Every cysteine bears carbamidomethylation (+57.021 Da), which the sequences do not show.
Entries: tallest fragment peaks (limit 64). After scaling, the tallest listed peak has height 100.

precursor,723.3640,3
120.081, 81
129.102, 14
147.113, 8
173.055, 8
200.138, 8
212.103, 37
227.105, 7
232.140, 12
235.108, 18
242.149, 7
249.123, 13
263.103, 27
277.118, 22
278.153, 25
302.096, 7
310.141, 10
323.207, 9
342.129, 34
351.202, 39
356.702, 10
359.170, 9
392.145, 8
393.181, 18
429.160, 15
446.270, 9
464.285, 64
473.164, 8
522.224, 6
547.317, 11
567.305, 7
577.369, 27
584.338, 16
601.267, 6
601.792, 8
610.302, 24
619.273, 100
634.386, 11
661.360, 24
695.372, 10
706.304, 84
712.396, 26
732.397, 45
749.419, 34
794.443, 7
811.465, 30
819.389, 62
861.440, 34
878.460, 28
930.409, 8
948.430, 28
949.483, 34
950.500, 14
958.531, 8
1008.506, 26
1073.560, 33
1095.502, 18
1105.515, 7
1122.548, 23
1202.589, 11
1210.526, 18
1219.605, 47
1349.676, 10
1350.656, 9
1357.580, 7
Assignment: VKENIQVFDFELSPEDMK
How sure: 90%
Calculated monoisotopic mass: 2167.0507 Da | Precursor mass error: +9.0 ppm | Explained intensity: 55% | Cleavages seen: 13 of 17
Matched peaks: 120.081 is Imm-F, 129.102 is y1-H2O, 147.113 is y1, 235.108 is internal FD-CO, 242.149 is internal IQ, 249.123 is internal FE-CO, 263.103 is internal FD, 277.118 is internal FE, 278.153 is y2, 310.141 is y5++, 342.129 is internal PED, 356.702 is b6++, 392.145 is internal DFE, 393.181 is y3, 429.160 is internal SPED, 522.224 is y4, 567.305 is b5-NH3, 584.338 is b5, 601.267 is y5-H2O, 619.273 is y5, 695.372 is b6-NH3, 706.304 is y6, 712.396 is b6, 794.443 is b7-NH3, 811.465 is b7, 819.389 is y7, 948.430 is y8, 958.531 is b8, 1073.560 is b9, 1095.502 is y9, 1210.526 is y10, 1349.676 is b11, 1357.580 is y11

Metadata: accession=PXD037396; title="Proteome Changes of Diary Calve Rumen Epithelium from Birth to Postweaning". Material from Bos taurus was analysed. Conditions of this sample: strain: Holstein; material: rumen epithelium. The protease used was trypsin. Measured on Q Exactive HF (HCD).